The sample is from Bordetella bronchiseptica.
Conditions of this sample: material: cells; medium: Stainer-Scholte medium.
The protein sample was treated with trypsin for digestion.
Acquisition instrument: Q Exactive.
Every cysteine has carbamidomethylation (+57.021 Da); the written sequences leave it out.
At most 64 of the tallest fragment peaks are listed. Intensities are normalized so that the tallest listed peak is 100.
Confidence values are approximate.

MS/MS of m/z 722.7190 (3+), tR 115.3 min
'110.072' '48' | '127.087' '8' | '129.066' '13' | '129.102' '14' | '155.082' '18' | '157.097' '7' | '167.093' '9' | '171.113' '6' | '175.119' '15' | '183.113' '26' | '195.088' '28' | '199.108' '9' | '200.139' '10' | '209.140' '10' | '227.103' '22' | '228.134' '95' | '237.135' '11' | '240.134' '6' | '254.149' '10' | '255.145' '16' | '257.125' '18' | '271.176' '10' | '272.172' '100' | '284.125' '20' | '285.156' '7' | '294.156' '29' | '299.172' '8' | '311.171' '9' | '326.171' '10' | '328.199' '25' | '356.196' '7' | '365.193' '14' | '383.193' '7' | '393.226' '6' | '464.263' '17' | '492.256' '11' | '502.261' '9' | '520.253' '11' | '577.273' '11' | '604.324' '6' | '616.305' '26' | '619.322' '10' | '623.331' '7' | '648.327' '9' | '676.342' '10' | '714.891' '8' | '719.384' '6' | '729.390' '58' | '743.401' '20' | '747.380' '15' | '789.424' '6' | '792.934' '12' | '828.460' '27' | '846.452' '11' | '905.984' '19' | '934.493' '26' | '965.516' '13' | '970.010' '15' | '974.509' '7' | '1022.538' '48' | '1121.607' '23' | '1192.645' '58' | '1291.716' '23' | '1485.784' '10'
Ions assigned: 175.119 [y1 +R] | 272.172 [y2 +P] | 502.261 [y4 +TE] | 616.305 [y5 +N] | 729.390 [y6 +I] | 828.460 [y7 +V] | 965.516 [y8 +H] | 1022.538 [y9 +G] | 1121.607 [y10 +V] | 1192.645 [y11 +A] | 1291.716 [y12 +V] | 714.891 [y13++ +H] | 1485.784 [y14 +G] | 743.401 [y14++] | 792.934 [y15++ +V] | 905.984 [y17++ +PE] | 934.493 [y18++ +G] | 970.010 [y19++ +A] | 129.066 [b2 +AG] | 228.134 [b3 +V] | 299.172 [b4 +A] | 356.196 [b5 +G] | 974.509 [b11] | 719.384 [b16++] | 255.145 [y2-NH3] | 200.139 [a3] | 271.176 [a4] | 328.199 [a5] | 127.087 [GP-CO internal] | 129.102 [GV-CO internal] | 155.082 [GP internal] | 157.097 [GV internal] | 167.093 [GH-CO internal] | 171.113 [VA internal] | 195.088 [GH internal] | 199.108 [PE-CO internal] | 209.140 [HV-CO internal] | 227.103 [PE internal] | 237.135 [HV internal] | 284.125 [GPE internal] | 285.156 [GVAG internal] | 294.156 [VGH internal] | 326.171 [PEV internal] | 365.193 [GHVA internal] | 383.193 [GPEV internal] | 393.226 [VGHV internal] | 464.263 [HVIN internal] | 520.253 [PEVGH internal] | 619.322 [PEVGHV internal] | 110.072 [H immonium]
First choice: AGVAGPEVGHVAVGHVINTEPR
Assignment confidence: confident
Other contenders: none in contention
Mods: none
Elemental formula: C94H152N30O29
Calculated monoisotopic mass: 2165.1341 Da
Precursor mass error: +0.5 ppm
Explained intensity: 87%
Backbone bonds with an ion: 18 of 21
Protein match: Acetyl-CoA C-acyltransferase (L490_3211, A0ABR4R9I9)
Protein's organism: Bordetella bronchiseptica